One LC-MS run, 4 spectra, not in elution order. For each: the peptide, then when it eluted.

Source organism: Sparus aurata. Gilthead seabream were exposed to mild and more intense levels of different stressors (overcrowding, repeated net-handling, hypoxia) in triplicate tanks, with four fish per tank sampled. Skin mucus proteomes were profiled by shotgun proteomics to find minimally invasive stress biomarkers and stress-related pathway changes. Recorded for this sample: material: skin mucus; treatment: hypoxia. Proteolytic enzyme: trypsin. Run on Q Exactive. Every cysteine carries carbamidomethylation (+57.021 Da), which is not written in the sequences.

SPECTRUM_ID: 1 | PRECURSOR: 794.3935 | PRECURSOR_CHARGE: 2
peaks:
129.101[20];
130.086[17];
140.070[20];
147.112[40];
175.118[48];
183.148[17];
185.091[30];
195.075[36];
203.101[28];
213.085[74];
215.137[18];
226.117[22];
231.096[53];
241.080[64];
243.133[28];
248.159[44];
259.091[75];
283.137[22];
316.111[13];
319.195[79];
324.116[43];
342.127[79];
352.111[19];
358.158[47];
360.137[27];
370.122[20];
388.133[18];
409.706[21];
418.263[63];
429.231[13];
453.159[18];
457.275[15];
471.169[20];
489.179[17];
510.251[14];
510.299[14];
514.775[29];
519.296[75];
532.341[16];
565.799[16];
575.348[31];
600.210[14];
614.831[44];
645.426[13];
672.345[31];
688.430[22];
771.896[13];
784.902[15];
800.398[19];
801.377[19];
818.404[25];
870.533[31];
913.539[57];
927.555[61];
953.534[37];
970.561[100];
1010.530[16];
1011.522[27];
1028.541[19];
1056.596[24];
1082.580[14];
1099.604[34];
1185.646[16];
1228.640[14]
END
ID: ETEEEGPQLR(+0.98)VATK [high]
Peak assignments:
y1+	147.11
y2+	248.16
y3+	319.20
y4+	418.26
y5+	575.35
y6+	688.43
y8+	913.54
y8++	457.28
y9+	970.56
y10+	1099.60
y11+	1228.64
y11++	614.83
b2+	231.10
b3+	360.14
b4+	489.18
y1-H2O+	129.10
y1-NH3+	130.09
y9-NH3+	953.53
y10-NH3+	1082.58
b2-H2O+	213.09
b3-H2O+	342.13
b4-H2O+	471.17
b5-H2O+	600.21
a2+	203.10
PQ internal	226.12
EE-H2O internal	241.08
EE internal	259.09
GPQ internal	283.14
EEG internal	316.11
EEE-H2O internal	370.12
EEE internal	388.13
RT: 44.7 min

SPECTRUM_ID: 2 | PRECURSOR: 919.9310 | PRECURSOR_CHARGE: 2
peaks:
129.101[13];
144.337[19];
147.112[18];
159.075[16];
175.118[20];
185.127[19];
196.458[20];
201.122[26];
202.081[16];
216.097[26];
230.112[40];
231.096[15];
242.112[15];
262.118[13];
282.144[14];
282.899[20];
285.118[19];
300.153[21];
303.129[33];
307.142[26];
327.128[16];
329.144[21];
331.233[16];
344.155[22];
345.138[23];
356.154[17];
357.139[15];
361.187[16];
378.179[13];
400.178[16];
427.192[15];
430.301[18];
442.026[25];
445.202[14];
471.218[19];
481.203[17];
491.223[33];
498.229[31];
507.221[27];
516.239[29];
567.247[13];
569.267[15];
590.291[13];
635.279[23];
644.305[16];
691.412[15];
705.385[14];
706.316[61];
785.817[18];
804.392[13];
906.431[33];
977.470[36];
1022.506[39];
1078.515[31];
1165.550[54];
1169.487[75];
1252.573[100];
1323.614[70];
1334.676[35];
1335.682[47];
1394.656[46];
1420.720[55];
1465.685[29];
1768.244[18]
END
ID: TNSAAAASSTASLAQEACK [very high]
Peak assignments:
y1+	147.11
y2+	307.14
y3+	378.18
y4+	507.22
y5+	635.28
y6+	706.32
y8+	906.43
y9+	977.47
y10+	1078.52
y11+	1165.55
y12+	1252.57
y13+	1323.61
y14+	1394.66
y15+	1465.69
b2+	216.10
b3+	303.13
b5+	445.20
b6+	516.24
y1-H2O+	129.10
b3-H2O+	285.12
b4-H2O+	356.15
b4-NH3+	357.14
b5-H2O+	427.19
b6-H2O+	498.23
b7-H2O+	569.27
SA internal	159.08
LA internal	185.13
SL internal	201.12
NS internal	202.08
SAA internal	230.11
AQE internal	329.14
NSAA internal	344.16
AQEA internal	400.18
RT: 45.8 min

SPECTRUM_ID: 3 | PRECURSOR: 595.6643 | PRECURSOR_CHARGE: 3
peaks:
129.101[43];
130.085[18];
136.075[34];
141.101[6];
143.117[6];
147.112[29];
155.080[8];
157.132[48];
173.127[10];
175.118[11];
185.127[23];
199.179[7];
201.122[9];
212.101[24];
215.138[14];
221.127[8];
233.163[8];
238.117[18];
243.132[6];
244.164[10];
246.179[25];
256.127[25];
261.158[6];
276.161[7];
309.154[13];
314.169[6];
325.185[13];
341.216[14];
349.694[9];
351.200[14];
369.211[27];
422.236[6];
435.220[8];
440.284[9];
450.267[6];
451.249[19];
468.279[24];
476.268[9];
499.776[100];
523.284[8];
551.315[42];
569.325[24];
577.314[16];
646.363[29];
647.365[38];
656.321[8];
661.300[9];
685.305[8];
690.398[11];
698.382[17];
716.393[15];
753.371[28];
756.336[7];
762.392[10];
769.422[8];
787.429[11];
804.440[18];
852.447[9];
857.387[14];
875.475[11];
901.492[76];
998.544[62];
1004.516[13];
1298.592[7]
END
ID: PGTLVTFAPPNLTTEVK [very high]
Peak assignments:
y1+	147.11
y2+	246.18
y4+	476.27
y5+	577.31
y6+	690.40
y7+	804.44
y8+	901.49
y8++	451.25
y9+	998.54
y9++	499.78
b2+	155.08
b3+	256.13
b4+	369.21
b5+	468.28
b6+	569.33
b7+	716.39
b8+	787.43
y1-H2O+	129.10
y1-NH3+	130.09
b3-H2O+	238.12
b4-H2O+	351.20
b5-H2O+	450.27
b6-H2O+	551.32
b7-H2O+	698.38
b8-H2O+	769.42
a4+	341.22
a5+	440.28
VT-CO internal	173.13
VT internal	201.12
PN internal	212.10
TL internal	215.14
PPN internal	309.15
PNL internal	325.19
PPNL internal	422.24
PPNLT internal	523.28
PNLTTE internal	656.32
RT: 120.7 min

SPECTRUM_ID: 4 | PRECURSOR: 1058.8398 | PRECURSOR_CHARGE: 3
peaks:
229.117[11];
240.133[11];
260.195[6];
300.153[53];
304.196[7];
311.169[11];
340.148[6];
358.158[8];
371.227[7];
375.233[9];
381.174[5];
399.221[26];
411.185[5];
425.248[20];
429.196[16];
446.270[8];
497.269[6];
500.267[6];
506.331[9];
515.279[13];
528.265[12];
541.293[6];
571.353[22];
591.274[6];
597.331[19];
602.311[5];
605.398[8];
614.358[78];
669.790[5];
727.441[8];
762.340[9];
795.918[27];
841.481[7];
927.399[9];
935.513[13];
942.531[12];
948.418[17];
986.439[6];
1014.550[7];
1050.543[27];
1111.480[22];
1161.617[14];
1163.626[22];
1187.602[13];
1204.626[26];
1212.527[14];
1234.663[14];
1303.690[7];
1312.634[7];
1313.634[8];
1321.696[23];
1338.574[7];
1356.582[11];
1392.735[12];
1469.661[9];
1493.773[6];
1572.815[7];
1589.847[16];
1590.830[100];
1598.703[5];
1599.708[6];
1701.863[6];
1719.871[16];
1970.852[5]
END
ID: KGETVSCWYTGSLEDGTVFDTNIPAAAR(+0.98)K [high]
Peak assignments:
y2+	304.20
y3+	375.23
y4+	446.27
y6+	614.36
y7+	727.44
y8+	841.48
y9+	942.53
y11+	1204.63
y12+	1303.69
b5+	515.28
b6+	602.31
b7+	762.34
b8+	948.42
b9+	1111.48
b10+	1212.53
b12+	1356.58
b13+	1469.66
b14+	1598.70
b18+	1970.85
y6-NH3+	597.33
y11-NH3+	1187.60
b5-H2O+	497.27
b12-H2O+	1338.57
b12-H2O++	669.79
b17-H2O++	927.40
PAA internal	240.13
PAAA internal	311.17
LED-H2O internal	340.15
LED internal	358.16
b14+ 13C	1599.71
RT: 129.4 min